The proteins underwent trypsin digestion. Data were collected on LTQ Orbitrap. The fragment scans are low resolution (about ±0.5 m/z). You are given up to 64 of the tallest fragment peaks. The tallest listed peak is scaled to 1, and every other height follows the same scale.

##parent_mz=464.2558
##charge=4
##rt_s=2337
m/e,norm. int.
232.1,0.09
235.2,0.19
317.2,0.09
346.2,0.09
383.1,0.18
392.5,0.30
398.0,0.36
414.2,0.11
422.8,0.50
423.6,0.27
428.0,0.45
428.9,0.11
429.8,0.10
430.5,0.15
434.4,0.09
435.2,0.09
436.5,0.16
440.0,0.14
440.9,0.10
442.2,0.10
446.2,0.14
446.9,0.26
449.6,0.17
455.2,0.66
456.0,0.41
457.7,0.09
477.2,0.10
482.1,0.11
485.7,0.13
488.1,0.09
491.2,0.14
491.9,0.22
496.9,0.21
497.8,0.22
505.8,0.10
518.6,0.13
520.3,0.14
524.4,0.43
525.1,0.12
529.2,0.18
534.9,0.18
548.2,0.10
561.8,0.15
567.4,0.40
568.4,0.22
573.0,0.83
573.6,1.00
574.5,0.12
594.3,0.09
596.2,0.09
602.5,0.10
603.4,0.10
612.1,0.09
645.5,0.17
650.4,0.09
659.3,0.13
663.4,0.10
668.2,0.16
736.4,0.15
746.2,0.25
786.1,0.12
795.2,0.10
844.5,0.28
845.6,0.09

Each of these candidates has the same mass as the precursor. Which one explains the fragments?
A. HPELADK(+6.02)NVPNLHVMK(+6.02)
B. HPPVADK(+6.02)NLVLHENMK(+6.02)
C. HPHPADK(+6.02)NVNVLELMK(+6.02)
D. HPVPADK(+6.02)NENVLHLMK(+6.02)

A fits best. Number of matched b and y ions: 24 for A, 7 for B, 5 for C and 9 for D.

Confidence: 0.99
What each peak is: 520.3 y4+, 844.5 y7+, 422.8 y7++, 398.0 y10+++, 746.2 y13++, 573.0 y15+++, 235.2 b2+, 477.2 b4+, 548.2 b5+, 663.4 b6+, 505.8 b9++, 668.2 b12++, 736.4 b13++, 786.1 b14++, 524.4 b14+++, 346.2 b3-H2O+, 845.6 y7+ iso1